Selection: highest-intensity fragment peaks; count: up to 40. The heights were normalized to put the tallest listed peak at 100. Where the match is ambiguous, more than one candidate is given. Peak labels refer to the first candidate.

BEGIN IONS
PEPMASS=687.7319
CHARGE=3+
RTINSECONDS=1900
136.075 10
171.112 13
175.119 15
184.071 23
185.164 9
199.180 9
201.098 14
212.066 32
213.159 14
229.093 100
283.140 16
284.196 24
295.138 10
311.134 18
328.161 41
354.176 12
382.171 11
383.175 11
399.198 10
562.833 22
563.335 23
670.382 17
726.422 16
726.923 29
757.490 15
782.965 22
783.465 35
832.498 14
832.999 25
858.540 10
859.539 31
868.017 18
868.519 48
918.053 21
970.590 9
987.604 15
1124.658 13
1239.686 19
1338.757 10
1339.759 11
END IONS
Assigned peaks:
y1 +R: 175.119
y7: 757.490
y8 +T: 858.540
b2 +NN: 229.093
b3 +V: 328.161
b4 +A: 399.198
b2-17: 212.066
b3-17: 311.134
b4-17: 382.171
a2: 201.098
AVL internal: 284.196
Interpretation: NNVAVLLVDHQTGLLSLVR
How sure: highly likely, 90%
Monoisotopic mass: 2060.1742 Da
Precursor error: -0.2 ppm
Cleavages seen: 6 of 18
Order not fixed by the main ion series: V5-Q11, G13-V18

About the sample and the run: Conditions of this sample: material: biological traces on historical clothing; extract: SDS-PAGE single band, trypsin digest. The proteins underwent trypsin digestion. The mass spectrometer used for acquisition was Orbitrap Astral.